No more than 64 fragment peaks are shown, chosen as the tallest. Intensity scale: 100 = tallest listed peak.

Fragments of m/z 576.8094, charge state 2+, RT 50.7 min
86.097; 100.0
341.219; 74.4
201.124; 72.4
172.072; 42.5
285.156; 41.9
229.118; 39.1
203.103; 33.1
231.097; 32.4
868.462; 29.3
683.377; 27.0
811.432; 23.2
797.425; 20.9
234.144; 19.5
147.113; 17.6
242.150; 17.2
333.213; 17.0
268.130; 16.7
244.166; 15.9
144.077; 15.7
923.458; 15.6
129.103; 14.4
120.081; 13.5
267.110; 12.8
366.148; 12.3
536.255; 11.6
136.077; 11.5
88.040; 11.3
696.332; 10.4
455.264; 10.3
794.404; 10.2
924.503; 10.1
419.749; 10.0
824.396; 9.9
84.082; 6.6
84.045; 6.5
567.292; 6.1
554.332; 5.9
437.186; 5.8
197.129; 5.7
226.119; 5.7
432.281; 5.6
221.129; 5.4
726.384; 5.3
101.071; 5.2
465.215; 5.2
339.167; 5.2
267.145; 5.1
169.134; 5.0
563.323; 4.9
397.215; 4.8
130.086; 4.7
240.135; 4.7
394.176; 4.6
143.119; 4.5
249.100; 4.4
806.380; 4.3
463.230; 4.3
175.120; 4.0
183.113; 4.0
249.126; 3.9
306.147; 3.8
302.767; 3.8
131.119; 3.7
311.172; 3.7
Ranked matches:
1. NGLAAYMVVSK | 0.99
Modified residues: none; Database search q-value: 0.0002; Observed mass: 1151.604 Da
Fragment matches:
147.11,y1 +K
234.14,y2 +S
333.21,y3 +V
432.28,y4 +V
563.32,y5 +M
726.38,y6 +Y
797.43,y7 +A
868.46,y8 +A
172.07,b2 +NG
285.16,b3 +L
129.10,y1-H2O
130.09,y1-NH3
267.15,b3-H2O
268.13,b3-NH3
339.17,b4-NH3
144.08,a2
242.15,internal GLA
306.15,internal AAY
366.15,internal AYM
437.19,internal AAYM
465.22,internal AYMV
84.08,imm K-NH3
86.10,imm L/I
136.08,imm Y

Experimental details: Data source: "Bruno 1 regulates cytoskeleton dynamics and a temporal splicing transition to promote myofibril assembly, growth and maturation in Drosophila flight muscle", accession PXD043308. The biological material was derived from Drosophila melanogaster. The study examines how the CELF family RNA-binding protein Bruno 1 (Bru1) controls myofibril assembly, growth and maturation and a developmental splicing transition in Drosophila indirect flight muscle. Whole-proteome label-free mass spectrometry compared control (w1118) and bru1 mutant (bru1M2) flight muscle at 72 h after puparium formation and in 1-day adults, with 4 biological replicates per genotype, alongside mRNA-Seq. The sample: material: flight muscle. The digest was prepared with trypsin. MS instrument: Q Exactive HF | fragmentation: HCD.